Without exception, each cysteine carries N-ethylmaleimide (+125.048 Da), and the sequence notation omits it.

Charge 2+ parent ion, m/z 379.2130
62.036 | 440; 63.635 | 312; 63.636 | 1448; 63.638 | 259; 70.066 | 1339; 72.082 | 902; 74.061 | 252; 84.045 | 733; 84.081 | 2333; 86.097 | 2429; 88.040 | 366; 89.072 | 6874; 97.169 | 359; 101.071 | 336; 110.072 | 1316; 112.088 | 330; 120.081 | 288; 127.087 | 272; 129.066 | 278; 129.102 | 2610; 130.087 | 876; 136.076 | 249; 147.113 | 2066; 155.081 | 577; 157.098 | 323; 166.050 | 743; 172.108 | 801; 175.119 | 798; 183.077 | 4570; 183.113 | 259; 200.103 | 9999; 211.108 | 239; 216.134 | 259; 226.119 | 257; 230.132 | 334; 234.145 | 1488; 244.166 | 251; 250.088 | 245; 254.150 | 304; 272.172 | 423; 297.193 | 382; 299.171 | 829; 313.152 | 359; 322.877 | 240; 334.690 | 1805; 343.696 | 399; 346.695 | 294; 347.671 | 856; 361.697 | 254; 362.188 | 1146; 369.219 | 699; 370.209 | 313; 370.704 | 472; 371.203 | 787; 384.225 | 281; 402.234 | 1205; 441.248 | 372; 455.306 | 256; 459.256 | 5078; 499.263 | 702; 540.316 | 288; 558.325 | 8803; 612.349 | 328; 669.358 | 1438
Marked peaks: 147.113 (y1); 234.145 (y2); 402.234 (y4); 459.256 (y5); 230.132 (y5(2+)); 558.325 (y6); 343.696 (y7(2+)); 200.103 (b2); 299.171 (b3); 129.102 (y1-18); 130.087 (y1-17); 216.134 (y2-18); 384.225 (y4-18); 441.248 (y5-18); 540.316 (y6-18); 669.358 (y7-17); 334.690 (y7-18(2+)); 183.077 (b2-17); 172.108 (a2); 370.209 (parent-18(2+)); 370.704 (parent-17(2+)); 127.087 (internal-GP-28); 155.081 (internal-GP); 157.098 (internal-VG); 226.119 (internal-GPA); 254.150 (internal-VGP); 313.152 (internal-GPAS); 70.066 (imm(P)); 72.082 (imm(V)); 84.045 (imm(Q-17)); 84.081 (imm(K-17)); 101.071 (imm(Q))
Proposed peptide: AQVGPASK, confident
Mods: none | Molecular formula: C32H56N10O11 | Monoisotopic mass: 756.4130 Da | Mass error: -2.1 ppm | Bond coverage: 6 of 7 | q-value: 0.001

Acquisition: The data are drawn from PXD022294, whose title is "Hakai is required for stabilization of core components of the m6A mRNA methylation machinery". This sample is of Drosophila melanogaster origin. Sample conditions: strain: S2R+; material: cells; genotype: control knockdown (lacZ dsRNA). Peptides were generated by digestion with trypsin. The measurements used Q Exactive Plus as the mass spectrometer and HCD for fragmentation.